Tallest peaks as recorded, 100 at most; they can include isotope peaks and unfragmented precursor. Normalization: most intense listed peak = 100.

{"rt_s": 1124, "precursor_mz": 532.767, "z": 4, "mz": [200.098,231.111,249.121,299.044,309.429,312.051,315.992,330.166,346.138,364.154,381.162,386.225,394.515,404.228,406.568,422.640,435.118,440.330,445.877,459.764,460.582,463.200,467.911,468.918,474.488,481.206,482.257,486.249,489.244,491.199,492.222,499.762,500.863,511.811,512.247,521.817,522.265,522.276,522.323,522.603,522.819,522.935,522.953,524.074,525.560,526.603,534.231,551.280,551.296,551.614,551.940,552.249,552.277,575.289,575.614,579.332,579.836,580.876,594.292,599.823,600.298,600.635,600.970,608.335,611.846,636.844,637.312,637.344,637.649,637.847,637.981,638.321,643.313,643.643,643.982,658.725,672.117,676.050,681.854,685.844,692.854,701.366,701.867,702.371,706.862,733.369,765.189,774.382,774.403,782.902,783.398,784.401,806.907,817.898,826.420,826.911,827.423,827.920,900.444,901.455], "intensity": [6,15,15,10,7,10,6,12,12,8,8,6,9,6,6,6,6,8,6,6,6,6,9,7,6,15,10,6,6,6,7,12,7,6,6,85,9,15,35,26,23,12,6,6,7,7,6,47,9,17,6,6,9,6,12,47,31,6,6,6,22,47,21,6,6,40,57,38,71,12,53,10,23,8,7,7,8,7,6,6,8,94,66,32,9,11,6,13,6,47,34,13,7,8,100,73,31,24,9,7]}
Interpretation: SLEFSYEDDKPTKRARW (99%)
Formula: C95H142N26O30 | Matched intensity: 47% | Bonds covered: 8 of 16 | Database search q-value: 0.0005 | From protein: Peroxidasin homolog (Pxdn, Q3UQ28) | Residues: 1334-1350 | Organism: Mus musculus
Identified fragments:
- 330.166: b3
- 467.911: y11(3+)
- 521.817: y8(2+)
- 522.265: y12(3+)
- 522.323: y8(2+) iso1
- 551.280: y13(3+)
- 551.614: y13(3+) iso1
- 579.332: y9(2+)
- 579.836: y9(2+) iso1
- 600.298: y14(3+)
- 636.844: y10(2+)
- 637.344: y10(2+) iso1
- 637.847: y10(2+) iso2
- 643.313: y15(3+)
- 643.643: y15(3+) iso1
- 643.982: y15(3+) iso2
- 692.854: y11-NH3(2+)
- 701.366: y11(2+)
- 701.867: y11(2+) iso1
- 702.371: y11(2+) iso2
- 774.382: y12-NH3(2+)
- 782.902: y12(2+)
- 783.398: y12(2+) iso1
- 817.898: y13-NH3(2+)
- 826.420: y13(2+)

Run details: This sample is of Mus musculus origin. Sample details: material: plasma; extract: endogenous peptide extract. Protease treatment was omitted before the peptides were measured. Data acquired on timsTOF HT.